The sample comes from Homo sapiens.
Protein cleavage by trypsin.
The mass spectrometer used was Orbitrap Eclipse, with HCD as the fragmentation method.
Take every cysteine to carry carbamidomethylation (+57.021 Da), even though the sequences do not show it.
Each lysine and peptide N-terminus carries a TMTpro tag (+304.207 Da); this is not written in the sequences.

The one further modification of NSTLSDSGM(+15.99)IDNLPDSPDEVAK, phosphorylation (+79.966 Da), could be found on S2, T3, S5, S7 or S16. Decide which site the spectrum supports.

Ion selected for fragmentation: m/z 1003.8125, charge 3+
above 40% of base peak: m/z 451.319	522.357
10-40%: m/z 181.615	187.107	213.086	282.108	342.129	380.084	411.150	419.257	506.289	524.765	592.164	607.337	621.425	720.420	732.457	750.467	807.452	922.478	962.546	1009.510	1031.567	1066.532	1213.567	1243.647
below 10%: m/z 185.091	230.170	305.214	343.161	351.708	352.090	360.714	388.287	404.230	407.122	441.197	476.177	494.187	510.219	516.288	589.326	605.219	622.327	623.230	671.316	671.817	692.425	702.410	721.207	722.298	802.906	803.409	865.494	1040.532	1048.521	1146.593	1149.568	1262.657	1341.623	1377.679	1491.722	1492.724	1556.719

S16 is the site: NSTLSDSGM(+15.99)IDNLPDS(+79.97)PDEVAK. When tested against b7 at 1009.510, b8 at 1066.532 and b9 at 1213.567, the placement at S16 holds and the placement at S7 does not. Fits S16, not S5: b5 at 807.452, b6 at 922.478 and b8 at 1066.532. For b3 at 607.337, b4 at 720.420 and b6 at 922.478, S16 gives a match and placement on T3 gives none.

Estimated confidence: 99%
Fragment annotation: internal PD-28 = 185.091, internal PD = 213.086, tag ion = 305.214, internal PDE = 342.129, internal IDN = 343.161, internal PDS(+79.97) = 380.084, internal DSGM(+15.99) = 407.122, b1 = 419.257, internal PDEV = 441.197, y1 = 451.319, b2 = 506.289, y7-98^2+ = 516.288, y2 = 522.357, b3-18 = 589.326, internal PDS(+79.97)PD = 592.164, b3 = 607.337, y3 = 621.425, y9-98^2+ = 622.327, y9^2+ = 671.316, y9^2+ iso1 = 671.817, a4 = 692.425, b4-18 = 702.410, b4 = 720.420, internal PDS(+79.97)PDE = 721.207, y4-18 = 732.457, y4 = 750.467, b5 = 807.452, y5 = 865.494, b6 = 922.478, y6 = 962.546, b7 = 1009.510, y7-98 = 1031.567, b8-18 = 1048.521, b8 = 1066.532, y8-98 = 1146.593, b9-64 = 1149.568, b9 = 1213.567, y9-98 = 1243.647, b10-64 = 1262.657, y9 = 1341.623, b11-64 = 1377.679, b12-64 = 1491.722, b12-64 iso1 = 1492.724